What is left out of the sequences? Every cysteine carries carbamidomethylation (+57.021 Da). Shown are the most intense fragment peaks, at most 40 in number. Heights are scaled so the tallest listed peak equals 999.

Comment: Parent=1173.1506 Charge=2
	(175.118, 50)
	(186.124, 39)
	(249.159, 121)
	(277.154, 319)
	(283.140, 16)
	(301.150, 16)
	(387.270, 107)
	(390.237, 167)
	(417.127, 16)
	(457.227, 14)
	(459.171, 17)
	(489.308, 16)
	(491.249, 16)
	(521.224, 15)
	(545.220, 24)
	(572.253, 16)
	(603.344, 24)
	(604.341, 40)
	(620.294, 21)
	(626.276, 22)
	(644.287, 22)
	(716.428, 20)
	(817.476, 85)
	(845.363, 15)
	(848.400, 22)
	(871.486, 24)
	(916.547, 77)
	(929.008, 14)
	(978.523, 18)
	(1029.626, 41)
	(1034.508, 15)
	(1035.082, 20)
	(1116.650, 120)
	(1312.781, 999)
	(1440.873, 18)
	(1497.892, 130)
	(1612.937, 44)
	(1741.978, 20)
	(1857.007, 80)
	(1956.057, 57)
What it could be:
* IYIVDEDGKPVSIVTLTDVLR 0.99
PTMs: none; Explained intensity: 94%; Bond coverage: 16 of 20
Fragment ions:
| m/z | ion |
|---|---|
| 175.118 | y1+ |
| 186.124 | internal-GK |
| 249.159 | a2+ |
| 277.154 | b2+ |
| 301.150 | internal-DGK |
| 387.270 | y3+ |
| 390.237 | b3+ |
| 417.127 | internal-DEDG |
| 457.227 | internal-IVDE |
| 459.171 | internal-VDED |
| 489.308 | b4+ |
| 491.249 | internal-YIVD |
| 603.344 | y5+ |
| 604.341 | b5+ |
| 716.428 | y6+ |
| 817.476 | y7+ |
| 848.400 | b7+ |
| 871.486 | y16++ |
| 916.547 | y8+ |
| 929.008 | y17++ |
| 978.523 | y18++ |
| 1029.626 | y9+ |
| 1035.082 | y19++ |
| 1116.650 | y10+ |
| 1312.781 | y12+ |
| 1440.873 | y13+ |
| 1497.892 | y14+ |
| 1612.937 | y15+ |
| 1741.978 | y16+ |
| 1857.007 | y17+ |
| 1956.057 | y18+ |

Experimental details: Sample: Chlamydomonas reinhardtii. The sample: material: soluble secretome of mating gametes; extract: SDS-PAGE gel slice, tryptic digest. Cleavage enzyme: trypsin. Run on Orbitrap Fusion.